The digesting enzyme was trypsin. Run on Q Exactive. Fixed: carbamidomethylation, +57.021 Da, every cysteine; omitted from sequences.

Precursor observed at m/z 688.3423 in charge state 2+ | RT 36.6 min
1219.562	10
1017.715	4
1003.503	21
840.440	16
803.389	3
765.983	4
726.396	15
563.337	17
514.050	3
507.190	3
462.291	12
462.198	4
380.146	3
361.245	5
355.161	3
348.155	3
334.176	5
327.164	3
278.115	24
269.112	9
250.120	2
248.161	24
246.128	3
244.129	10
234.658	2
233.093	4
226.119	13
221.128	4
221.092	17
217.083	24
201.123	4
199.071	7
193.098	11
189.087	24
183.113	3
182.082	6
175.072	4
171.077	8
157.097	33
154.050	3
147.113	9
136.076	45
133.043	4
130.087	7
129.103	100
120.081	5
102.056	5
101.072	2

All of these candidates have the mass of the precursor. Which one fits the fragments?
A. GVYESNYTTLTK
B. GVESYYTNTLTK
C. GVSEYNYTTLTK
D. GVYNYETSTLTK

C, namely GVSEYNYTTLTK. The matched b and y ions number 9 for A, 8 for B, 11 for C and 6 for D.

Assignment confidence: 99%
What each peak is: 102.056 (immonium E), 129.103 (a2), 130.087 (y1-17), 136.076 (immonium Y), 147.113 (y1), 157.097 (b2), 189.087 (int. SE-28), 199.071 (int. SE-18), 217.083 (int. SE), 226.119 (b3-18), 244.129 (b3), 248.161 (y2), 250.120 (int. YN-28), 278.115 (int. YN), 355.161 (b4-18), 361.245 (y3), 380.146 (int. SEY), 462.291 (y4), 563.337 (y5), 726.396 (y6), 840.440 (y7), 1003.503 (y8), 1219.562 (y10)